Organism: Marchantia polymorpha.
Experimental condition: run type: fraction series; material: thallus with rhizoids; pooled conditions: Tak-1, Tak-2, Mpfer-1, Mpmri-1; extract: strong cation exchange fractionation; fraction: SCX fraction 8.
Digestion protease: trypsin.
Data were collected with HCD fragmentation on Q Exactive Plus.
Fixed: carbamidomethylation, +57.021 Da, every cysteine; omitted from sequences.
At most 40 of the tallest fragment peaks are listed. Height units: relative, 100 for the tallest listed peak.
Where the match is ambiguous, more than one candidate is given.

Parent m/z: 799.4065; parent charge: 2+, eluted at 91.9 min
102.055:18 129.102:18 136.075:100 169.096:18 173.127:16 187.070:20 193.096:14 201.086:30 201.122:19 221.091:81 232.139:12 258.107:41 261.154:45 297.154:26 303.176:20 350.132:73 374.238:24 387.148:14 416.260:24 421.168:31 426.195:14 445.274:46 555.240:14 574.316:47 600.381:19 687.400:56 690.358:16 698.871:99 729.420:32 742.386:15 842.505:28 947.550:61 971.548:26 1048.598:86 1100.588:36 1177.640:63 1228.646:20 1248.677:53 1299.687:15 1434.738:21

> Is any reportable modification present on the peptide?
Nope.

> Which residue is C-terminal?
That is lysine (K).

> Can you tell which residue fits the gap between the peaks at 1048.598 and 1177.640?
Taking the difference yields 129.042, in agreement with glutamate (E), residue mass 129.043.

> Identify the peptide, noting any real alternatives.
YGEAETFLLEALNK
Confidence: 99%

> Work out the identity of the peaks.
261.15 y2
374.24 y3
445.27 y4
574.32 y5
687.40 y6
947.55 y8
1048.60 y9
1177.64 y10
1248.68 y11
1434.74 y13
221.09 b2
350.13 b3
421.17 b4
129.10 y1-H2O
193.10 a2
187.07 internal-GE
201.09 internal-EA
258.11 internal-GEA
387.15 internal-GEAE
102.06 Imm-E
136.08 Imm-Y